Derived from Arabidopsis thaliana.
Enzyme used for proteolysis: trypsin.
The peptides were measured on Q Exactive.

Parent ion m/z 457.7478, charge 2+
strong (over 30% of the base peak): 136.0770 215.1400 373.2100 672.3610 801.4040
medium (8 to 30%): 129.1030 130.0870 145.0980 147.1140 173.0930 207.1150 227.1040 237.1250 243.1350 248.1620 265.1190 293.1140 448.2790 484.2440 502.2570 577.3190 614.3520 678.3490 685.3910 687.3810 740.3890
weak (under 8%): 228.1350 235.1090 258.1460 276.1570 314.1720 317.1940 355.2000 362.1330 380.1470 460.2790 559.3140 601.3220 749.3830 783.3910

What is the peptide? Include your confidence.
1) IEAVEPEK - firm, 99%

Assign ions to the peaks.
  147.1140 y1
  276.1570 y2
  373.2100 y3
  502.2570 y4
  601.3220 y5
  672.3610 y6
  801.4040 y7
  243.1350 b2
  314.1720 b3
  129.1030 y1-H2O
  130.0870 y1-NH3
  258.1460 y2-H2O
  355.2000 y3-H2O
  484.2440 y4-H2O
  783.3910 y7-H2O
  215.1400 a2
  227.1040 int(EP)

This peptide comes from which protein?
MLP-like protein 31 (MLP31, Q941R6), residues 90 to 97; it is shared, with other genes numbering 5.

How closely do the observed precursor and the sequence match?
Error in ppm: +5.9 (calculated m/z 457.7451).